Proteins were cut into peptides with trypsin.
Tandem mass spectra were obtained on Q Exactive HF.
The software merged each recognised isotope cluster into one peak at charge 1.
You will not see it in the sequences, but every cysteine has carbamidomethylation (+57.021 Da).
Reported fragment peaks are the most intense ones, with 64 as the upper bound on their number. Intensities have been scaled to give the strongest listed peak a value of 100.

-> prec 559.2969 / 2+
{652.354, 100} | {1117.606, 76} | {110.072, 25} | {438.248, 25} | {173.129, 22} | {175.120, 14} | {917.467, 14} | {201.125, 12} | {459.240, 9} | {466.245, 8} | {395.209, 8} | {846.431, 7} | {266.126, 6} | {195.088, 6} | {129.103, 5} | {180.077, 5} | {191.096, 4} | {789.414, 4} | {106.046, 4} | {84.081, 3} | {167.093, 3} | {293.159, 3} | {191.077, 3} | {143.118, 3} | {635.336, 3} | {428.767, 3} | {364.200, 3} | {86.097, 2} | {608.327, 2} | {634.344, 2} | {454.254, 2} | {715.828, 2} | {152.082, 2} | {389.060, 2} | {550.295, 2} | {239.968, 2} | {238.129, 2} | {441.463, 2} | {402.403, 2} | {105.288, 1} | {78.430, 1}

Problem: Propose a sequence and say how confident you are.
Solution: SLAGHPTHAAR - 0.99

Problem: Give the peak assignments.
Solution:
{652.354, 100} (y6) | {1117.606, 76} (unassigned) | {110.072, 25} (imm(H)) | {438.248, 25} (a5) | {173.129, 22} (a2) | {175.120, 14} (y1) | {917.467, 14} (y9) | {201.125, 12} (b2) | {459.240, 9} (y9++) | {466.245, 8} (b5) | {395.209, 8} (y7++) | {846.431, 7} (y8) | {266.126, 6} (int. AGH) | {195.088, 6} (int. GH) | {129.103, 5} (unassigned) | {180.077, 5} (unassigned) | {191.096, 4} (unassigned) | {789.414, 4} (y7) | {106.046, 4} (unassigned) | {84.081, 3} (unassigned) | {167.093, 3} (int. GH-CO) | {293.159, 3} (unassigned) | {191.077, 3} (unassigned) | {143.118, 3} (unassigned) | {635.336, 3} (unassigned) | {428.767, 3} (unassigned) | {364.200, 3} (unassigned) | {86.097, 2} (imm(L/I)) | {608.327, 2} (unassigned) | {634.344, 2} (y6-H2O) | {454.254, 2} (y4) | {715.828, 2} (unassigned) | {152.082, 2} (unassigned) | {389.060, 2} (unassigned) | {550.295, 2} (parent-H2O++) | {239.968, 2} (unassigned) | {238.129, 2} (unassigned) | {441.463, 2} (unassigned) | {402.403, 2} (unassigned) | {105.288, 1} (unassigned) | {78.430, 1} (unassigned)